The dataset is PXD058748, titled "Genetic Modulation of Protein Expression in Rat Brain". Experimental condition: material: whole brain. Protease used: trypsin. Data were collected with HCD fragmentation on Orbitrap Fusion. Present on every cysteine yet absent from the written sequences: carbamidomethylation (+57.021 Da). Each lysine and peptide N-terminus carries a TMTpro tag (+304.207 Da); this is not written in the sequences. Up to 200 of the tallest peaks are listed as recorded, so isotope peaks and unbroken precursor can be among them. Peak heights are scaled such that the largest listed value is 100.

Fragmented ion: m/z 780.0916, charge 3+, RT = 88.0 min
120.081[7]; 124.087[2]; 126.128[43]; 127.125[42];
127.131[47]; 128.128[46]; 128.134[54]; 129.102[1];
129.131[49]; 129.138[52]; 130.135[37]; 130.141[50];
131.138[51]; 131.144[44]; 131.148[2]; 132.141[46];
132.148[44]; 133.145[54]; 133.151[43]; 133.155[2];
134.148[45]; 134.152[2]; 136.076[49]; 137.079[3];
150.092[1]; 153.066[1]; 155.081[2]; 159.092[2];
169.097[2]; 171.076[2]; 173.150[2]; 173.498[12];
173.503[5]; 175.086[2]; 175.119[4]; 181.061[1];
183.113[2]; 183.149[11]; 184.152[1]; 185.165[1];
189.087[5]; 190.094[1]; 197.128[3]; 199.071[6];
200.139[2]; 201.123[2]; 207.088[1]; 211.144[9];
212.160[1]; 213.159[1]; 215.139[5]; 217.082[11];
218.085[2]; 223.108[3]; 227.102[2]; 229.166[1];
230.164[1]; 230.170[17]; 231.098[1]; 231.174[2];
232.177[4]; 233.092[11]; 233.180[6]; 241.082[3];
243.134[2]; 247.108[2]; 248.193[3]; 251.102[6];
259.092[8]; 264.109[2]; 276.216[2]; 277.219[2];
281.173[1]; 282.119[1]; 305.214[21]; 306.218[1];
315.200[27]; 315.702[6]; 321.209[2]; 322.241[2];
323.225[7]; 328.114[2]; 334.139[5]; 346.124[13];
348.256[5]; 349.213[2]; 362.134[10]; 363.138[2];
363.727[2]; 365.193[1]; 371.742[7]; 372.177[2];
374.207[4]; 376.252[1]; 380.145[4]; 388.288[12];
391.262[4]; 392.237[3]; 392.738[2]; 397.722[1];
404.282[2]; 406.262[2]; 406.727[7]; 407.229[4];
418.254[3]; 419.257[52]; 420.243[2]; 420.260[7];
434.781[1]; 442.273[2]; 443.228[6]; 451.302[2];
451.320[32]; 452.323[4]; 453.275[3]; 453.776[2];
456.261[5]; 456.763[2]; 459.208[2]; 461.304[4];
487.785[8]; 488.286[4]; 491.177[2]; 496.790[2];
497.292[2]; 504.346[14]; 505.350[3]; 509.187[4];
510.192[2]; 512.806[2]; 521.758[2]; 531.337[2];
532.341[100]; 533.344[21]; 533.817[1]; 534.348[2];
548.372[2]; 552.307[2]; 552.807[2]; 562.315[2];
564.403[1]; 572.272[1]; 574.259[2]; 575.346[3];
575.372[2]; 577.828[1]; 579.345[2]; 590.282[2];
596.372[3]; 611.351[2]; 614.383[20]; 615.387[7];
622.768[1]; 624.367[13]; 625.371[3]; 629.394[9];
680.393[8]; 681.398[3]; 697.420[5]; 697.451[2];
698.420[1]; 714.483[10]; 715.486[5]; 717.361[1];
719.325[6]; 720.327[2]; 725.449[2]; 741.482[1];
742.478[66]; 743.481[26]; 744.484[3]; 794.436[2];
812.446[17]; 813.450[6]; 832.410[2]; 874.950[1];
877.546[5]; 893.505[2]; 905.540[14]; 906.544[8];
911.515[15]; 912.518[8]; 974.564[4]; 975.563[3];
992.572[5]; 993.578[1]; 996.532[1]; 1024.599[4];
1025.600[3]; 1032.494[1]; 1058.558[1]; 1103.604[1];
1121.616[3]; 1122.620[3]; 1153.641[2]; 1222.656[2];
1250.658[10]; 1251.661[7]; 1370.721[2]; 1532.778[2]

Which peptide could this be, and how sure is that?
NLPIYSEEIVDM[Oxidation]YK
ID confidence: strong
Next best: none close

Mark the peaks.
b2 at 532.341, b4 at 742.478, tag reporter at 133.145, tag reporter at 128.134, tag reporter at 129.138, b1 at 419.257, tag reporter at 131.138, tag reporter at 130.141, imm. Y at 136.076, tag reporter at 129.131, tag reporter at 127.131, tag reporter at 128.128, tag reporter at 132.141, tag reporter at 134.148, tag reporter at 131.144, tag reporter at 132.148, tag reporter at 126.128, tag reporter at 133.151, tag reporter at 127.125, tag reporter at 130.135, y1 at 451.320, b4 13C at 743.481, b2 13C at 533.344, tag ion at 305.214, y2 at 614.383, y4-CH4SO at 812.446, y5-CH4SO at 911.515, a2 at 504.346, b5 at 905.540, internal-SEE at 346.124, internal-LP-CO at 183.149, internal-YS-H2O at 233.092, internal-SE at 217.082, internal-YSE-H2O at 362.134, a4 at 714.483, b8 at 1250.658, internal-LP at 211.144, b3 at 629.394, b5 13C at 906.544, internal-EE at 259.092, y5-CH4SO 13C at 912.518, b8 13C at 1251.661, y2 13C at 615.387, b1 13C at 420.260, y4-CH4SO 13C at 813.450, internal-YS at 251.102, internal-SE-H2O at 199.071, internal-PIYSEE at 719.325, internal-SE-CO at 189.087, y3-CH4SO at 697.420, a4 13C at 715.486, a5 at 877.546, internal-EI-CO at 215.139, b6 at 992.572, y6-CH4SO at 1024.599, y1 13C at 452.323, a1 at 391.262, internal-YSEE at 509.187, internal-PIY at 374.207, internal-YSE at 380.145, b6-H2O at 974.564, b7 at 1121.616, a2 13C at 505.350, b7 13C at 1122.620, imm. Y 13C at 137.079, internal-EE-H2O at 241.082, y2-H2O at 596.372, b4 13C2 at 744.484, b6-H2O 13C at 975.563, y6-CH4SO 13C at 1025.600, internal-YS-CO at 223.108, internal-PIYSE at 590.282, b2 13C2 at 534.348, internal-SE 13C at 218.085, tag reporter at 134.152, internal-EI at 243.134, internal-SEE-H2O at 328.114, internal-YSE-H2O 13C at 363.138, tag reporter at 133.155, y10-CH4SO at 1532.778, internal-PIYSEE 13C at 720.327, y7-CH4SO at 1153.641, tag reporter at 131.148, internal-YSEE 13C at 510.192, internal-SEEI at 459.208, internal-EEI at 372.177, b4-NH3 at 725.449, a8 at 1222.656, b7-H2O at 1103.604, y3-CH4SO 13C at 698.420, internal-EE-CO at 231.098, internal-IV at 213.159, b6 13C at 993.578, tag ion 13C at 306.218, y9²⁺ at 717.361, internal-LP-CO 13C at 184.152, internal-IV-CO at 185.165